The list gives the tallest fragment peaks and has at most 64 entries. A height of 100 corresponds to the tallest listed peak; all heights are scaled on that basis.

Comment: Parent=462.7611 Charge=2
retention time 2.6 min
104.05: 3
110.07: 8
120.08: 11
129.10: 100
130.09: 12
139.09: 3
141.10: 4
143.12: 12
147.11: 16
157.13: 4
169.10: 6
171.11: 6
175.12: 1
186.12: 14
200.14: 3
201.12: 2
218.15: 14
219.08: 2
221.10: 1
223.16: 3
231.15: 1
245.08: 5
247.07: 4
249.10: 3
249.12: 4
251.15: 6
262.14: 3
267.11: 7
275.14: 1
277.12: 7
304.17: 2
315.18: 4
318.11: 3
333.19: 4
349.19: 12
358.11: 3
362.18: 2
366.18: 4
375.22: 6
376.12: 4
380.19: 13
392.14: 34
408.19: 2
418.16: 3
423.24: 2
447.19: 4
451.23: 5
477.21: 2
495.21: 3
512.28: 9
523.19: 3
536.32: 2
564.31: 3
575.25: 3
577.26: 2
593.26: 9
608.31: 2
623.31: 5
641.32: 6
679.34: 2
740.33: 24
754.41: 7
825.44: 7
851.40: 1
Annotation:
y1 +K: 147.11
y2 +D: 262.14
y3 +L: 375.22
y4 +H: 512.28
y5 +E: 641.32
y6 +I: 754.41
y7 +A: 825.44
b2 +VA: 171.11
y1-18: 129.10
y1-17: 130.09
y5-18: 623.31
a2: 143.12
internal IEH-18: 362.18
internal HLD: 366.18
internal IEH: 380.19
internal AIEH: 451.23
Imm-H: 110.07
Best match: VAIEHLDK - 99%
PTMs: none
Chemical formula: C41H69N11O13
Monoisotopic mass: 923.5076 Da
Error: +0.0 ppm
Bonds covered: 7 of 7
Residues whose order the peaks leave open: none

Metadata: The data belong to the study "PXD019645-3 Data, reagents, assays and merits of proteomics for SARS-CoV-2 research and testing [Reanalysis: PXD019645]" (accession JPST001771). The sample: material: cells. Proteins were subjected to digestion with trypsin. Spectra from Orbitrap Fusion Lumos.